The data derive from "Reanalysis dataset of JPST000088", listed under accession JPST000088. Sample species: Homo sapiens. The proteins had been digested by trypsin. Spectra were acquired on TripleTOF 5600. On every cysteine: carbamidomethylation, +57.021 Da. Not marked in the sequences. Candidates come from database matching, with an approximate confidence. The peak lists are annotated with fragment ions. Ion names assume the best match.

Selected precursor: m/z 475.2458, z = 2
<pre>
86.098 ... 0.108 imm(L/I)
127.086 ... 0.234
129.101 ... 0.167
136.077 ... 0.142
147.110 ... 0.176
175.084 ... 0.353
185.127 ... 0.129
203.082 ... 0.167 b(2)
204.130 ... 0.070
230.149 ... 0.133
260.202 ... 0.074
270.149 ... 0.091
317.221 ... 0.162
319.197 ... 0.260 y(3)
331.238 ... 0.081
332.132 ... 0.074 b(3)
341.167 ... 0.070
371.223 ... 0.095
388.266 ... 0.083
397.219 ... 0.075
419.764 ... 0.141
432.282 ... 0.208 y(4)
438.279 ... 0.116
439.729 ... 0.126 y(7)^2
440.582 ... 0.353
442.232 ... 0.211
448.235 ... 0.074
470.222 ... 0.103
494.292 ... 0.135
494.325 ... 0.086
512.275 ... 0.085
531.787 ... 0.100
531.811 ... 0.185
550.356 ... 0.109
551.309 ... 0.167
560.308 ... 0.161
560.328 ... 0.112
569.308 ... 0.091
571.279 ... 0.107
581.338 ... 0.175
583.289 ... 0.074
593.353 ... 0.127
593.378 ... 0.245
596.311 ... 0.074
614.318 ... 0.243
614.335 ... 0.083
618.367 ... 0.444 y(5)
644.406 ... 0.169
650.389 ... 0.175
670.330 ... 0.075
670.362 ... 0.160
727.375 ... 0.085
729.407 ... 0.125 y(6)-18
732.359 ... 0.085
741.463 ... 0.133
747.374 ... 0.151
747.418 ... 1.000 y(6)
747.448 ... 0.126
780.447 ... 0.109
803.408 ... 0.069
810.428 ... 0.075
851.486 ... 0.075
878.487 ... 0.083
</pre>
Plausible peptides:
1. AMEWITAK, near certain, 99%
Modified residues: none
Calculated monoisotopic mass: 948.4739 Da
Error: +3.3 ppm
Share of listed intensity explained: 26%
Backbone bonds with an ion: 5 of 7
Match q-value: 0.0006
Protein match: ATP-dependent 6-phosphofructokinase, platelet type (PFKP, Q01813)
Protein's organism: Homo sapiens
Residues whose order the peaks leave open: T6-K8